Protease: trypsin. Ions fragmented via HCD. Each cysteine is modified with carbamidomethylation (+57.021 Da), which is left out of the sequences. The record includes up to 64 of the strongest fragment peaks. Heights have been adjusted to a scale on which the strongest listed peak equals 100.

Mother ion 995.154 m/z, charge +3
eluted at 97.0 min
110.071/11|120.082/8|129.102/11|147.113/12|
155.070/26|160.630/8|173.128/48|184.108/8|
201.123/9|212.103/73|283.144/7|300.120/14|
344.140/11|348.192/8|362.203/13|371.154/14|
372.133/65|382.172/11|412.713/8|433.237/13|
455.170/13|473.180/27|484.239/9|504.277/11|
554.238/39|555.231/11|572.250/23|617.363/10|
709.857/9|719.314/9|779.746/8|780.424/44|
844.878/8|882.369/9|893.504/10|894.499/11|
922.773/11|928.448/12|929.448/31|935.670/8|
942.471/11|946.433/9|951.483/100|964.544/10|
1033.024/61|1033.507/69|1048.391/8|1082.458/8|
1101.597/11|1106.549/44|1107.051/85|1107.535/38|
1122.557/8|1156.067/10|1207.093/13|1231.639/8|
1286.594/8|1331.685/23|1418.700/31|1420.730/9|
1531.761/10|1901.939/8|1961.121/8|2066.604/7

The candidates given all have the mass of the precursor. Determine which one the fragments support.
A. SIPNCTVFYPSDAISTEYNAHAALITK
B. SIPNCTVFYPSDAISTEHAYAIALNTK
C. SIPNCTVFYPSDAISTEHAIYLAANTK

C fits best. Compare the matched b and y ions: 12 for A, 15 for B and 19 for C.

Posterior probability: 99%
Explained peaks:
  951.483 y(18)++
  1107.051 y(20)++ iso1
  212.103 int(PN)
  372.133 int(PNC)
  1033.024 y(19)++
  173.128 a(2)+
  780.424 y(7)+
  1106.549 y(20)++
  554.238 b(5)-H2O+
  1418.700 y(13)+
  473.180 int(PNCT)
  1331.685 y(12)+
  572.250 b(5)+
  371.154 int(PSDA)
  300.120 int(PSD)
  433.237 y(4)+
  362.203 y(3)+
  147.113 y(1)+
  928.448 y(25)+++
  1101.597 y(10)+
  942.471 y(18)-H2O++
  129.102 y(1)-H2O+
  110.071 imm(H)
  555.231 b(5)-NH3+
  504.277 y(5)+
  964.544 y(9)+
  1156.067 y(21)++
  893.504 y(8)+
  617.363 y(6)+
  201.123 b(2)+
  484.239 int(PSDAI)
  709.857 y(13)++
  719.314 int(PNCTVF)
  1901.939 y(18)+
  120.082 imm(F)
  184.108 int(PN-CO)
  348.192 int(TVF)